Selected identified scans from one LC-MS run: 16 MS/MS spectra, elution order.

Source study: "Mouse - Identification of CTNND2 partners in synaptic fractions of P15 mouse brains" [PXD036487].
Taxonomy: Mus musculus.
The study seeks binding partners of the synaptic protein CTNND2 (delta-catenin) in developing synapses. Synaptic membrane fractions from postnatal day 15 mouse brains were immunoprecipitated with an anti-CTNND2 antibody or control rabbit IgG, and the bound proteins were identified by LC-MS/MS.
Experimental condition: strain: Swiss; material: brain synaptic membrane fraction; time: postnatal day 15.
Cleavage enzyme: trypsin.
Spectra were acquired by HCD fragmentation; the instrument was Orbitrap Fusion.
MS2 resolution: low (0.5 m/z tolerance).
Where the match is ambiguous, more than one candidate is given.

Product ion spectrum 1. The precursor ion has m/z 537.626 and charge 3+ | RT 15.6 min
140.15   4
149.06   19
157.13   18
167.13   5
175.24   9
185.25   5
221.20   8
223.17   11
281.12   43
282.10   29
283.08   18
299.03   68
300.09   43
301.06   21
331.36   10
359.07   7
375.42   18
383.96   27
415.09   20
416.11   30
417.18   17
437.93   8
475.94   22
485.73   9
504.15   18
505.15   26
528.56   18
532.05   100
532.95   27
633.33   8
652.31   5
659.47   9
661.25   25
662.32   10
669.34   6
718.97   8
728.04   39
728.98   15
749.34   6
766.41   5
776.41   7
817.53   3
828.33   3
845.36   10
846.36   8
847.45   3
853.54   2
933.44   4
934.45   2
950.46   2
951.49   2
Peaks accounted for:
ion	m/z
y1+ +R	175.24
y6+	669.34
y7+ +P	766.41
y7++	383.96
y8+ +S	853.54
y9+ +P	950.46
y9++	475.94
y14++	659.47
y15++ +H	728.04
y15+++	485.73
b7+	661.25
b7++	331.36
b9+ +PS	845.36
y1-H2O+	157.13
y6-NH3+	652.31
y7-NH3+	749.34
y9-NH3+	933.44
b9-NH3+	828.33
a7+	633.33
b15++ or y15-H2O++	718.97
parent-H2O+++	532.05
b7+ isotope	662.32
y9-NH3+ isotope	934.45
Shortlist:
* RHGAPAAPSPPPRGSR [0.90]

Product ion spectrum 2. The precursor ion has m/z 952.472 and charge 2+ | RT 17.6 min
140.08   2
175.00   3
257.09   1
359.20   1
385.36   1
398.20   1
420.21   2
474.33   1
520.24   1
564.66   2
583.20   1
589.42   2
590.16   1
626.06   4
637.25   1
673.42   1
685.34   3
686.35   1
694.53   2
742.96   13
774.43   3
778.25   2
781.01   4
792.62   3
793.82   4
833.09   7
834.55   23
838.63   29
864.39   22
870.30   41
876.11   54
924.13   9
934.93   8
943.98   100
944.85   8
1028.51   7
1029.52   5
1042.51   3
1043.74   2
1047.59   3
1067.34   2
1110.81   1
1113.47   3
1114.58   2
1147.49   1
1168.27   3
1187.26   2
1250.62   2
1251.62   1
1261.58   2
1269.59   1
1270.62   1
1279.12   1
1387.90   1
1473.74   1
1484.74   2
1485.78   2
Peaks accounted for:
ion	m/z
y1+ +R	175.00
y7+	870.30
y9+ +TA	1042.51
y10+ +A	1113.47
y12++ +HH	694.53
y13+ +P	1484.74
y13++	742.96
b2+ +QK	257.09
b10+	1147.49
y12-H2O++	685.34
b5-NH3+	637.25
b6-NH3+	774.43
b11-NH3+	1261.58
y10+ isotope	1114.58
y13+ isotope	1485.78
Shortlist:
* QKYPHHATAIMGHQER [0.99]

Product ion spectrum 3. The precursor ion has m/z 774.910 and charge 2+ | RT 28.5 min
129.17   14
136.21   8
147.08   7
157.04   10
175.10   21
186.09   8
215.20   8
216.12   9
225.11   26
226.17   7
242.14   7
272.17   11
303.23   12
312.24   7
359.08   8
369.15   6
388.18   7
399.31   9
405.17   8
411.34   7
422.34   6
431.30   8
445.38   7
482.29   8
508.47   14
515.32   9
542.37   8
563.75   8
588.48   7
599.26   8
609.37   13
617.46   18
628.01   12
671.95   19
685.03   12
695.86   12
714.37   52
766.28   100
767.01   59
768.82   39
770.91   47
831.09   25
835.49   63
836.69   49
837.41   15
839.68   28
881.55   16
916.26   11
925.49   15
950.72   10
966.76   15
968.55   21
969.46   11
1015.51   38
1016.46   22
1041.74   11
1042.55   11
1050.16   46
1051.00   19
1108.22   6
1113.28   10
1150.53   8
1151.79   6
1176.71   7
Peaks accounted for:
ion	m/z
y1+ +R	175.10
y2+ +Q	303.23
y3+ +Q	431.30
y6+ +YLK	835.49
y7+ +D	950.72
y9+ +AE	1150.53
b3+ +RLE	399.31
b5+ +AE	599.26
b6+ +D	714.37
y1-H2O+	157.04
y4-NH3+	542.37
a1+	129.17
a2+	242.14
parent-H2O++	766.28
Y immonium	136.21
Shortlist:
* RLEAEDYLKQQR [0.99]

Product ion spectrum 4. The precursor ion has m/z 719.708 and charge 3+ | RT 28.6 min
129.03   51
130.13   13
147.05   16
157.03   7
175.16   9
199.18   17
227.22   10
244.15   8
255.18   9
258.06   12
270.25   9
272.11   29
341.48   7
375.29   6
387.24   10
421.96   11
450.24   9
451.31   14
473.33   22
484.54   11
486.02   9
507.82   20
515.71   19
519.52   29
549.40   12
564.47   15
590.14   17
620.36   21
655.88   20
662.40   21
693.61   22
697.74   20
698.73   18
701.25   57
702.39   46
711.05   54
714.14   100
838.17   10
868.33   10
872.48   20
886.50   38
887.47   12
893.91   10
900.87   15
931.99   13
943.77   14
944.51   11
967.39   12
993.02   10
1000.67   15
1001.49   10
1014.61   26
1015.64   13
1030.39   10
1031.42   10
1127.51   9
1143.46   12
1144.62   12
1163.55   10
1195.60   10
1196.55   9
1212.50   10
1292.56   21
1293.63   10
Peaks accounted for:
ion	m/z
y1+ +R	175.16
y2+ +P	272.11
y4+ +LV	484.54
y8+	886.50
y9+ +K	1014.61
y9++	507.82
y10+ +L	1127.51
y10++	564.47
b6++	387.24
b7++ +Q	451.31
b8+ +E	1030.39
b8++	515.71
b9+ +L	1143.46
b15++	893.91
b16++ +V	943.77
y1-H2O+	157.03
y2-NH3+	255.18
a1+	129.03
parent-H2O+++	714.14
y8+ isotope	887.47
y9+ isotope	1015.64
Shortlist:
* RHYTSQQELKDESALVPR [0.99]

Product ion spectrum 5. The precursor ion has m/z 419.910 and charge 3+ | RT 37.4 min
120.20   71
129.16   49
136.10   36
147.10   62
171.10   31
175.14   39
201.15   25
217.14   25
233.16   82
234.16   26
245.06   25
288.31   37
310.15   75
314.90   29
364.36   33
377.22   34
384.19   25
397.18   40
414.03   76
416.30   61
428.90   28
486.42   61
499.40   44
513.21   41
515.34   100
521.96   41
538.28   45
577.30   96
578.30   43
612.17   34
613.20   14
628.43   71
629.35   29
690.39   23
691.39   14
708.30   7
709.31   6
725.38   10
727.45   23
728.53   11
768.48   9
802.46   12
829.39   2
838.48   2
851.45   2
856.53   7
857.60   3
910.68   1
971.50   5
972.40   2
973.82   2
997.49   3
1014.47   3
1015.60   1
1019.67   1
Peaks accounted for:
ion	m/z
y1+ +R	175.14
y2+ +L	288.31
y3+ +K	416.30
y4+ +V	515.34
y5+ +I	628.43
y5++	314.90
y6+ +V	727.45
y6++	364.36
y7+ +E	856.53
y7++	428.90
y8+ +D	971.50
y8++	486.42
y9++ +A	521.96
y10+++ +S	377.22
b4-H2O+	384.19
b7-H2O+	725.38
parent-H2O+++	414.03
y5+ isotope	629.35
y6+ isotope	728.53
y7+ isotope	857.60
y8+ isotope	972.40
Shortlist:
* QSADEVIVKLR [0.99]

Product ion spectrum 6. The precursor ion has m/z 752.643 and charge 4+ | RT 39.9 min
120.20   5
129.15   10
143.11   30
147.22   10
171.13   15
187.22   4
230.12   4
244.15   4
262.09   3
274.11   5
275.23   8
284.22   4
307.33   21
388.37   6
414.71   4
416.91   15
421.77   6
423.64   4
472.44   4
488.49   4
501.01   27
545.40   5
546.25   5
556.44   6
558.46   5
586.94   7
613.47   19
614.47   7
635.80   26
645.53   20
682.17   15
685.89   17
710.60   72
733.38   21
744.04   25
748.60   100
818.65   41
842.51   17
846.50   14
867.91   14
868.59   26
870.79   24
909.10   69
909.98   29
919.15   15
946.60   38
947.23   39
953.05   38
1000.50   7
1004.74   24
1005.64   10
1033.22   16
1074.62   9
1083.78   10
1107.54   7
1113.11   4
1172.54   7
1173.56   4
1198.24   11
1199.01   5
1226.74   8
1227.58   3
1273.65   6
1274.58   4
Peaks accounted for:
ion	m/z
y1+ +K	147.22
y2+ +K	275.23
y3+ +L	388.37
y4++ +A	230.12
y5+ +P	556.44
y6+ +G	613.47
y6++	307.33
y8+ +ND	842.51
y8++	421.77
y9++ +T	472.44
y10+ +G	1000.50
y10++	501.01
y11++ +D	558.46
y12+ +G	1172.54
y12++	586.94
y13+ +T	1273.65
y25+++	870.79
y26+++ +D	909.10
y27+++ +I	946.60
b2+ +GI	171.13
b3+ +I	284.22
b13++	733.38
b15++ +VA	818.65
b16++ +V	867.91
b18++ +TG	947.23
b19++ +D	1004.74
b20++ +G	1033.22
b21++ +T	1083.78
b23++ +ND	1198.24
b24++ +G	1226.74
y1-H2O+	129.15
b21-H2O++	1074.62
a2+	143.11
parent-H2O++++	748.60
y6+ isotope	614.47
y12+ isotope	1173.56
y13+ isotope	1274.58
Shortlist:
* GIIDSTHTEQRQVVAVTGDGTNDGPALKK [0.99]

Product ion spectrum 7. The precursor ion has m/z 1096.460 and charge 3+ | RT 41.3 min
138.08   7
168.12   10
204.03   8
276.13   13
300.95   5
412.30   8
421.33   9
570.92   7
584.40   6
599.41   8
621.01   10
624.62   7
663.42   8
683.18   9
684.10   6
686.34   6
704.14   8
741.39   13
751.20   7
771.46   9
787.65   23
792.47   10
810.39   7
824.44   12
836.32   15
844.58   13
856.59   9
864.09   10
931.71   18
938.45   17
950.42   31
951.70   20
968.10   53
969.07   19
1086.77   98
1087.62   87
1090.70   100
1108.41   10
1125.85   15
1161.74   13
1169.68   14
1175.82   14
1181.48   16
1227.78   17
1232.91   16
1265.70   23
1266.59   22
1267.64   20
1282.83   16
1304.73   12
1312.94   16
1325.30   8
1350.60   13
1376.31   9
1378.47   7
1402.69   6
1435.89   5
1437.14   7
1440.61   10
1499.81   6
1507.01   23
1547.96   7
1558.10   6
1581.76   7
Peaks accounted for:
ion	m/z
y2+ +TR	276.13
y8+	824.44
y9+ +N	938.45
y11+ +AV	1108.41
y21++	1169.68
y24++ +SSL	1312.94
b8+	950.42
b19++	1125.85
b19+++	751.20
b20++ +V	1175.82
b21++ +N	1232.91
b23++ +GS	1304.73
b27++	1507.01
b5+ or y6-NH3+	663.42
Shortlist:
* MERMDSSLPEEEEDEDKEAVNGSGSMETR [0.90]

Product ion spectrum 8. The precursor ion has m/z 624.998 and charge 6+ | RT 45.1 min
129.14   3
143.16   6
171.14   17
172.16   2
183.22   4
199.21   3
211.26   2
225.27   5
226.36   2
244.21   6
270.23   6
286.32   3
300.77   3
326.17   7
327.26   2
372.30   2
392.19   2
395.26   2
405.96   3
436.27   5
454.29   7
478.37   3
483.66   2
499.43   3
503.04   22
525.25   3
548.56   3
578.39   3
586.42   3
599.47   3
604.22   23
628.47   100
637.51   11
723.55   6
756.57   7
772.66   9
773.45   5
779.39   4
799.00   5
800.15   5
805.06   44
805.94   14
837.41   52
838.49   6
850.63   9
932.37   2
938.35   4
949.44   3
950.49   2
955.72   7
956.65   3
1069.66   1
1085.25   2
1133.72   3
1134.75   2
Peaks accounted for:
ion	m/z
y2+ +PK	244.21
y3+ +K	372.30
y10++	578.39
y14++	800.15
y17++ +PLT	955.72
y22+++	772.66
y23+++ +P	805.06
y24+++ +P	837.41
b2+ +VA	171.14
b3+ +V	270.23
b6+ +PTG	525.25
b8+ +PT	723.55
y1-H2O+	129.14
b7-H2O+	604.22
a2+	143.16
Shortlist:
* VAVPTGPTPLDSTPPGGGPHPLTGQEEARAVEKEKPK [0.90]

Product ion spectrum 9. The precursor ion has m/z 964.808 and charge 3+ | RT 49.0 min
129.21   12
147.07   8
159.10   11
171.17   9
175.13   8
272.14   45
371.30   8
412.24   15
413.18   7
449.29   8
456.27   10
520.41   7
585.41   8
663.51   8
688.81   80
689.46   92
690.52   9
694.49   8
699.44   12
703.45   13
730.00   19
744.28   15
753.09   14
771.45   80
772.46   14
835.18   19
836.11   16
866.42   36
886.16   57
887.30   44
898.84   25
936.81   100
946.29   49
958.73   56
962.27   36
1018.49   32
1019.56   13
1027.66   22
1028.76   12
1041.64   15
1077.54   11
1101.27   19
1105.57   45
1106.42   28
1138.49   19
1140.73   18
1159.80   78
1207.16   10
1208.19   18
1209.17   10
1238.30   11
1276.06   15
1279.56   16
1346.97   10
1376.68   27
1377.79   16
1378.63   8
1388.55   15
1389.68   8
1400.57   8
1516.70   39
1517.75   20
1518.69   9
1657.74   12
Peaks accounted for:
ion	m/z
y1+ +R	175.13
y4+ +GSH	456.27
y8+	866.42
y12+	1279.56
y13+ +P	1376.68
y13++	688.81
y14++ +Q	753.09
b10+	1018.49
b11+ +S	1105.57
b14+ +PAD	1388.55
b15+ +Q	1516.70
y10-H2O+ or a11+	1077.54
parent-H2O+++	958.73
b10+ isotope	1019.56
b11+ isotope	1106.42
y13+ isotope	1377.79
b14+ isotope	1389.68
b15+ isotope	1517.75
Shortlist:
* RSFLGSPAAMSPADQPPSTQPLAEGSHR [0.90]

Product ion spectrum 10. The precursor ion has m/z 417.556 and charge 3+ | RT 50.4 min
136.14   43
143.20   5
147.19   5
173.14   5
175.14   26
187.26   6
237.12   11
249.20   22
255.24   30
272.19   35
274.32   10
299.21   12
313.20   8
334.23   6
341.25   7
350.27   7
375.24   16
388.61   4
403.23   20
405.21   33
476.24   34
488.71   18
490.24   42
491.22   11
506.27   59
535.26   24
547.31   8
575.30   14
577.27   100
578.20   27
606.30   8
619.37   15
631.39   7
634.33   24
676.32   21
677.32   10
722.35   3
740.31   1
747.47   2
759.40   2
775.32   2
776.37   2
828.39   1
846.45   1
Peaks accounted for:
ion	m/z
y1+ +R	175.14
y2+ +P	272.19
y3+ +M	403.23
y4+ +S	490.24
y5+ +S	577.27
y6+ +V	676.32
y7+ +V	775.32
y8+ +A	846.45
b3+ +YLQ	405.21
b4+ +A	476.24
b5+ +V	575.30
y2-NH3+	255.24
y10-H2O++	535.26
a2+	249.20
Y immonium	136.14
y4+ isotope	491.22
y5+ isotope	578.20
y6+ isotope	677.32
Shortlist:
* YLQAVVSSMPR [0.99]

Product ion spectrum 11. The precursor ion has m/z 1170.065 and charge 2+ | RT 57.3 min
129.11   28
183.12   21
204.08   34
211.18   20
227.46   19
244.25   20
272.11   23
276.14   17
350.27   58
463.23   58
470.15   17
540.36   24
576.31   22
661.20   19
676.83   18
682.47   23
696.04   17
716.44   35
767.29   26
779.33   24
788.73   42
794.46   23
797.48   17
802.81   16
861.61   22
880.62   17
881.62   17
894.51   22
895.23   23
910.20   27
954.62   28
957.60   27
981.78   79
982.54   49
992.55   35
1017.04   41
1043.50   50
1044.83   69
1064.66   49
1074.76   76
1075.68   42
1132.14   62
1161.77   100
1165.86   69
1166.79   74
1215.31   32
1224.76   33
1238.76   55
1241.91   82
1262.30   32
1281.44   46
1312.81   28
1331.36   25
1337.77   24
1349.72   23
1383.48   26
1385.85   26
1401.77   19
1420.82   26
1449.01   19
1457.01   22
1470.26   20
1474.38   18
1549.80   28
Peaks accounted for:
ion	m/z
y2+ +EK	276.14
y4+ +YT	540.36
y7+ +AGV	767.29
b3+ +VIH	350.27
b4+ +I	463.23
b5+ +I	576.31
b10+	1166.79
y1-H2O+	129.11
Shortlist:
* VIHIINAEM[Oxidation]ENYEAGVYTEK [0.90]

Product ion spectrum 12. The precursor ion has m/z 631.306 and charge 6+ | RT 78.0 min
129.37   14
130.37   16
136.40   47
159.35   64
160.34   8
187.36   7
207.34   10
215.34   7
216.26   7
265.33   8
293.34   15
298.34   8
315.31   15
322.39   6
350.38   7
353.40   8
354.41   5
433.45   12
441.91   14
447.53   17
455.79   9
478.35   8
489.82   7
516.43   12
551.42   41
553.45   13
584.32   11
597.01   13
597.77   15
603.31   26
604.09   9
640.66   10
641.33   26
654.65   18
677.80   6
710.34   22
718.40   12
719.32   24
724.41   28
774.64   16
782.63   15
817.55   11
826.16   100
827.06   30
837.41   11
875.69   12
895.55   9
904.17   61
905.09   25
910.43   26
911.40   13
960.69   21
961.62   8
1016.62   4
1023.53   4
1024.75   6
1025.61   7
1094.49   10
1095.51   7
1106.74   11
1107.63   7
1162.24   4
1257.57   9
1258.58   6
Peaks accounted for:
ion	m/z
y6+	837.41
y9++ +AHF	597.01
y10++ +D	654.65
y11++ +Q	718.40
y12++ +Q	782.63
y13++ +S	826.16
y14++ +V	875.69
y15++ +G	904.17
y16++ +I	960.69
b4+	353.40
b8+	724.41
b9+ +W	910.43
b9++	455.79
b10+ +L	1023.53
b11+ +A	1094.49
b12+ +Y	1257.57
y4+ or b6+	553.45
y18++ or y27+++	1106.74
Y immonium	136.40
b9+ isotope	911.40
b11+ isotope	1095.51
b12+ isotope	1258.58
Shortlist:
* SAHGLSGNWLAYWQYEIGVSQQDAHFHFHQIR [0.99]

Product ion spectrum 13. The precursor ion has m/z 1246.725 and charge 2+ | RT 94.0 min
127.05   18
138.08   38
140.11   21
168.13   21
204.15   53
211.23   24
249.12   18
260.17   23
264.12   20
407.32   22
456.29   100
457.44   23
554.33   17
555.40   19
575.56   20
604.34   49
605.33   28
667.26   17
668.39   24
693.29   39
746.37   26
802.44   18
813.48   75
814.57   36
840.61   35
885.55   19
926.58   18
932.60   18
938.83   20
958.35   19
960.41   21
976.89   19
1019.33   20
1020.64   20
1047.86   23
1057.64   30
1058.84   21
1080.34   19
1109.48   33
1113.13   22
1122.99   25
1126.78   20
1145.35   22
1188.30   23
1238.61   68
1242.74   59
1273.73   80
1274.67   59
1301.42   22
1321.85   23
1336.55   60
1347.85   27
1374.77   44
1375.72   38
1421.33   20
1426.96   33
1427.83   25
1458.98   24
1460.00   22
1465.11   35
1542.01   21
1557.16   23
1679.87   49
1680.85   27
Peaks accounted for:
ion	m/z
y2+ +IK	260.17
y4+ +PV	456.29
y7+ +PLF	813.48
y8+ +I	926.58
y12+	1347.85
b11+	1273.73
b15+	1679.87
b15++	840.61
parent-NH3++	1238.61
y4+ isotope	457.44
y7+ isotope	814.57
b11+ isotope	1274.67
b15+ isotope	1680.85
Shortlist:
* YRNVLSGQNLQPPVIPLFPVIK [0.90]

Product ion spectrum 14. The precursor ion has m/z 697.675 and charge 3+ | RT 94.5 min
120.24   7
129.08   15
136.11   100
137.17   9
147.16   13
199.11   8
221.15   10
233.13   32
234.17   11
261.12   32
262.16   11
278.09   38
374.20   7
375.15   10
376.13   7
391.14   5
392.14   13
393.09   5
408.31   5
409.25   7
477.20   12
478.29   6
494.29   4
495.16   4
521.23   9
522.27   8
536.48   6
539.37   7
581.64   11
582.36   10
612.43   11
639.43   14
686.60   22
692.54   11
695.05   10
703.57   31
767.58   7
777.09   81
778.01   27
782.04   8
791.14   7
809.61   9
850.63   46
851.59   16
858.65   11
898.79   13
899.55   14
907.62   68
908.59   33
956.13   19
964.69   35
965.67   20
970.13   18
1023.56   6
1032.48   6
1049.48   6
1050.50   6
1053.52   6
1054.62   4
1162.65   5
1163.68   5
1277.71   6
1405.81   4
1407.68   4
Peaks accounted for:
ion	m/z
y1+ +K	147.16
y2+ +N	261.12
y3+ +F	408.31
y8+	1049.48
y9+ +L	1162.65
y9++	581.64
y10+ +D	1277.71
y10++	639.43
y11+ +Q	1405.81
y11++	703.57
y12++ +F	777.09
y13++ +F	850.63
y14++ +N	907.62
y15++ +N	964.69
b2+ +YN	278.09
b3+ +N	392.14
b4+ +F	539.37
y1-H2O+	129.08
y3-NH3+	391.14
y8-NH3+	1032.48
b3-H2O+	374.20
b3-NH3+	375.15
y4+ or b4-H2O+	521.23
Y immonium	136.11
b3+ isotope	393.09
y9+ isotope	1163.68
Shortlist:
* YNNFFQDLAWRDLFNK [0.99]

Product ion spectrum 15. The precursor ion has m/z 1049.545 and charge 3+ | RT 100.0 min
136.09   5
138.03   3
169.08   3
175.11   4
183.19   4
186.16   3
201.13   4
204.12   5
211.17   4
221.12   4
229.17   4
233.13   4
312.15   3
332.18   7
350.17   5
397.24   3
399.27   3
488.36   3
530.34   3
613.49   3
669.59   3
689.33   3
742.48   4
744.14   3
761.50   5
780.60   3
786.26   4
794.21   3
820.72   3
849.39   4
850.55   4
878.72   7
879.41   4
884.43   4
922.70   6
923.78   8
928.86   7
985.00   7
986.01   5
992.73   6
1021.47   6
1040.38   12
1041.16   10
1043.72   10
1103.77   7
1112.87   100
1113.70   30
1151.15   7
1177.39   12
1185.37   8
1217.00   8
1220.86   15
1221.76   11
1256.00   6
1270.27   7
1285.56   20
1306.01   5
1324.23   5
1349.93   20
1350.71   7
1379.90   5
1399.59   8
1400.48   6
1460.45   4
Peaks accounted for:
ion	m/z
y1+ +R	175.11
y4+ +LLS	488.36
y7+ +GTD	761.50
y19++	985.00
y22++ +PGT	1112.87
y23++ +E	1177.39
y24++ +S	1220.86
y25++ +E	1285.56
y26++ +E	1349.93
y27++ +V	1399.59
b3+ +YSV	350.17
b7+	794.21
b2-H2O+	233.13
b3-H2O+	332.18
b6-H2O+	689.33
parent-H2O+++	1043.72
Shortlist:
* YSVVEESEPGTLVGNVAQDLGLKGTDLLSR [0.99]

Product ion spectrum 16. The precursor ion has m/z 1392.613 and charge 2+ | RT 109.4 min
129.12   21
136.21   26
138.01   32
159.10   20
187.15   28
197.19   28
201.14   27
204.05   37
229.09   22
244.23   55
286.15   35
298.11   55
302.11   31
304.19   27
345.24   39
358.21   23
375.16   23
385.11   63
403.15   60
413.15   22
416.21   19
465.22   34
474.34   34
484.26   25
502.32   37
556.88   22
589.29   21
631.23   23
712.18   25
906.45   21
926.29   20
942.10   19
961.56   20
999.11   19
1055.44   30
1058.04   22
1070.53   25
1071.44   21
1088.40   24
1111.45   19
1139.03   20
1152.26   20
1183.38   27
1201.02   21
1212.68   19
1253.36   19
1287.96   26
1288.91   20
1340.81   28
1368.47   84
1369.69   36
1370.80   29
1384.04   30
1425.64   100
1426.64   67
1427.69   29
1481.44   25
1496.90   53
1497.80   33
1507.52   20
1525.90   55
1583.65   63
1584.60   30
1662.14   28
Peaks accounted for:
ion	m/z
y2+ +PK	244.23
y3+ +T	345.24
y5+ +ML	589.29
y7+ +WM	906.45
y11+	1368.47
y12+ +G	1425.64
y13+ +A	1496.90
y14+ +S	1583.65
b2+ +WD	302.11
b3+ +Y	465.22
b8+	1088.40
y1-H2O+	129.12
b9-H2O+	1183.38
parent-H2O++	1384.04
Y immonium	136.21
y12+ isotope	1426.64
y13+ isotope	1497.80
y14+ isotope	1584.60
Shortlist:
* WDYYTEETLSAGPSYDWMMLTPK [0.99]